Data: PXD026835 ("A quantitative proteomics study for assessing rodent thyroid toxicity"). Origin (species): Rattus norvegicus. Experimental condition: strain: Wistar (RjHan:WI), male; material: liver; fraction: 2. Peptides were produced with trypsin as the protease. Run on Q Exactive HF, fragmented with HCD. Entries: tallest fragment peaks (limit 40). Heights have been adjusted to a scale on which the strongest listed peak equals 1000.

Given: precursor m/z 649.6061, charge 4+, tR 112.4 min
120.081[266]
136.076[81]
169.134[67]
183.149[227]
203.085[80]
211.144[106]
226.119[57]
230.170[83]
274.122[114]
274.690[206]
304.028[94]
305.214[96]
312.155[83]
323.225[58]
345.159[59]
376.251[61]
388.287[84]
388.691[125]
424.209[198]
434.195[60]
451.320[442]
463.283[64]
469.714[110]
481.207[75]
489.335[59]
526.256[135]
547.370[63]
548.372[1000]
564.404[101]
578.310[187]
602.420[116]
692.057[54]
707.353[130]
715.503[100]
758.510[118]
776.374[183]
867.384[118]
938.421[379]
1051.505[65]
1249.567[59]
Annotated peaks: int IP-28 = 183.149, int AM = 203.085, int IP = 211.144, int AMA = 274.122, y2^2 = 274.690, intact tag = 305.214, int C(+57.02)AI = 345.159, y1 = 451.320, b2 = 463.283, y2 = 548.372, b3 = 578.310, b4 = 707.353, y4 = 758.510, b5 = 867.384, b6 = 938.421, b7 = 1051.505, b9-18 = 1249.567
Candidate peptides:
  (+304.21)-GTDEC(+57.02)AIESIAMAAIPIPK(+304.21) | almost certain
Theoretical neutral mass: 2594.3945 Da
Precursor mass error: +0.3 ppm
Bond coverage: 9 of 18
Protein: Dipeptidyl peptidase 1 (Ctsc, P80067)
Position in protein: 443-461
Stretches of unproven order: G1-T2, E8-I15, P16-I17